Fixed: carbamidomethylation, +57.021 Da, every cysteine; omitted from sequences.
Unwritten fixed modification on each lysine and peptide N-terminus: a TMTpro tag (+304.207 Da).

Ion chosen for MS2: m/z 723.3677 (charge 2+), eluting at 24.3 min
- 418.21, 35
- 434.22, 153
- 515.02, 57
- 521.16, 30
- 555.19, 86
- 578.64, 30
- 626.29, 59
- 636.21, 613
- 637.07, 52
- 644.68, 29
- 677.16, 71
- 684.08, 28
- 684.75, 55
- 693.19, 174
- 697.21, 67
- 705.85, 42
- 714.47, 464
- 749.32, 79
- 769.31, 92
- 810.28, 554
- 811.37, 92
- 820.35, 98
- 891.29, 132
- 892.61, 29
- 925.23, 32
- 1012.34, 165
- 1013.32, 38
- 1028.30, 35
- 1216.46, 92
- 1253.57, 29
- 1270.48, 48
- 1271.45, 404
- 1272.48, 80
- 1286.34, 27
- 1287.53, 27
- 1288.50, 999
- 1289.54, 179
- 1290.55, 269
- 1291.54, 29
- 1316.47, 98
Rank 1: ESDLAAHQDR, 0.99
Modified residues: only the fixed ones; Elemental formula: C53[13C]7H97N17[15N]2O22; Error: -1.6 ppm; Intensity explained: 58%; Bonds covered: 8 of 9; Neutral mass: 1444.721 Da; Specificity: one end was not made by the enzyme
Interpreted peaks: y3 418.21; y4 555.19; y5 626.29; y6 697.21; y7 810.28; y8 925.23; y9 1012.34; b1 434.22; b2 521.16; b3 636.21; b4 749.32; b5 820.35; b6 891.29; b7 1028.30; b9 1271.45; b9-H2O 1253.57; precursor-H2O²⁺ 714.47; b3+i 637.07; y7+i 811.37; y9+i 1013.32; b9+i 1272.48

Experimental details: Taxon: Homo sapiens. Proteins were digested with trypsin. The peptide ions were fragmented by CID; the mass spectrometer was Orbitrap Fusion Lumos. Fragments were measured at unit resolution, so match them within 0.5 m/z.